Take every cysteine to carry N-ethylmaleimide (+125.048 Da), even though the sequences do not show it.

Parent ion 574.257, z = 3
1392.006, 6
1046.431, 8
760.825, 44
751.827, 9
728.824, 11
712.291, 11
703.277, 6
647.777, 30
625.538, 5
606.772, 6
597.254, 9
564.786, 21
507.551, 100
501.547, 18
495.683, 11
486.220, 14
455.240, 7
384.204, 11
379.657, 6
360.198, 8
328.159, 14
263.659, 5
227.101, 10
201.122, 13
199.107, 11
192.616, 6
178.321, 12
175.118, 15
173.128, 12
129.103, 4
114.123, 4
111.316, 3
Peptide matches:
* VTPETFDEM(+15.99)TGHGQR | high
Formula: C71H109N21O27S | Calculated monoisotopic mass: 1719.7522 Da | Backbone bonds with an ion: 7 of 14 | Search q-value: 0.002 | Order not fixed by the main ion series: V1-T2, D7-H12, G13-Q14
Peak labels:
175.118 → y1 +R
360.198 → y3 +GQ
1046.431 → y9
597.254 → y10^2+ +F
647.777 → y11^2+ +T
712.291 → y12^2+ +E
760.825 → y13^2+ +P
507.551 → y13^3+
201.122 → b2 +VT
728.824 → y13-CH4SO^2+
751.827 → y13-H2O^2+
173.128 → a2

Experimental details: The study covers Yarrowia lipolytica and Rhodotorula toruloides. Sample details: strain: IFO0880; material: cells; method: label-free data-dependent acquisition, Orbitrap Fusion Lumos. Enzyme: trypsin. Fragmentation used: HCD.